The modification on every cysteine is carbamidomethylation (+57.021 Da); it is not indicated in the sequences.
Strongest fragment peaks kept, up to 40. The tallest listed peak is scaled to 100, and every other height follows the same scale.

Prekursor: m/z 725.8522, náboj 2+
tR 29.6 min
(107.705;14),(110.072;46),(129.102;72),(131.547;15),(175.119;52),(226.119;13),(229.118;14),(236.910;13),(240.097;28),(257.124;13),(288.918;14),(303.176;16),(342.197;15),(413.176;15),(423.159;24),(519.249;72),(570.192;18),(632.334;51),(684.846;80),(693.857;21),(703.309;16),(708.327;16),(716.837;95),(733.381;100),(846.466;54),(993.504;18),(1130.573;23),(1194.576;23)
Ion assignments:
- y_1 +R, 175.119
- y_2 +Q, 303.176
- y_4 +SE, 519.249
- y_5 +L, 632.334
- y_6 +T, 733.381
- y_7 +L, 846.466
- y_8 +M[+15.9949], 993.504
- y_10 +NS, 1194.576
- b_2 +QQ, 257.124
- y_10-CH4SO, 1130.573
- b_2-NH3, 240.097
- p-H2O++, 716.837
Candidate: QQNSM[+15.9949]LTLSEQR
Certainty: 99%
Not ruled out: none in contention
Elemental formula: C57H99N19O23S
Error: +1.1 ppm
Explained intensity: 57%
Cleavages seen: 8 of 11
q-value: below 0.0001
Neutral mass: 1449.690 Da

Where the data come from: Species of origin: Nasonia vitripennis. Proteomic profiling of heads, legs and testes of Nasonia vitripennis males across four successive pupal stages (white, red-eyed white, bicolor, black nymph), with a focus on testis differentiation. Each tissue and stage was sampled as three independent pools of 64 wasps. Digestion was done with trypsin. Note that the instrument was Q Exactive HF.